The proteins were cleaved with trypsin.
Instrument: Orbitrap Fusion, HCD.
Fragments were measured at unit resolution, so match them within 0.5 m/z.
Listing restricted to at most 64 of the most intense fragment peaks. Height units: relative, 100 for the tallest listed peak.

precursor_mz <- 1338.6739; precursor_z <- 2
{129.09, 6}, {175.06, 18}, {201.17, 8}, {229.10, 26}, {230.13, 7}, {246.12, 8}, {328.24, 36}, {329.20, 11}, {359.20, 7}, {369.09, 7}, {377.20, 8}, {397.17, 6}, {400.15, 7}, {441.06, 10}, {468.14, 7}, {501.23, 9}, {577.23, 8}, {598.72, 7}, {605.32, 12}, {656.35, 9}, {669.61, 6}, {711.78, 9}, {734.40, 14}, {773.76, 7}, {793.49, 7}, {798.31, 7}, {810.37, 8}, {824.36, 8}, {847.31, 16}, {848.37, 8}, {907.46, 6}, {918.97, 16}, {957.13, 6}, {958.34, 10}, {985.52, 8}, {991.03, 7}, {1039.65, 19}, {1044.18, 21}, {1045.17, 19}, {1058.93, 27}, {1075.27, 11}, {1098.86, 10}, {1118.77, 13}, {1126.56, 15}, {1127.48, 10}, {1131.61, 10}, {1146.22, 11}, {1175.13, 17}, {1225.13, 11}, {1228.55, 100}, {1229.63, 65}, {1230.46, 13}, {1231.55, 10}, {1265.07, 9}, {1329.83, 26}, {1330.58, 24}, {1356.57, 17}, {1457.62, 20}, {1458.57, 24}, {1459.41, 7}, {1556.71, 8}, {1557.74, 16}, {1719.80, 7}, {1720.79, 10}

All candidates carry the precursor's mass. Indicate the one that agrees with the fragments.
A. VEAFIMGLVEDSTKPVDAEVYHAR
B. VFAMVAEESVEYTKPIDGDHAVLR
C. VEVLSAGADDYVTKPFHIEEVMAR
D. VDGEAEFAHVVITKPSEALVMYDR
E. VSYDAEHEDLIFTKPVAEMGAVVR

Answer: C

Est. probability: 0.99
Peak identities:
m/z 175.06: y1
m/z 201.17: a2
m/z 229.10: b2
m/z 246.12: y2
m/z 328.24: b3
m/z 359.20: y3-H2O
m/z 377.20: y3
m/z 441.06: b4
m/z 605.32: y5
m/z 656.35: b7
m/z 734.40: y6
m/z 824.36: b9-H2O
m/z 847.31: y7
m/z 848.37: y7+i
m/z 1039.65: y18^2
m/z 1075.27: y19^2
m/z 1118.77: y20^2
m/z 1131.61: y9
m/z 1175.13: y21^2
m/z 1228.55: y10
m/z 1229.63: y10+i
m/z 1329.83: prec-H2O^2
m/z 1356.57: y11
m/z 1457.62: y12
m/z 1556.71: y13
m/z 1719.80: y14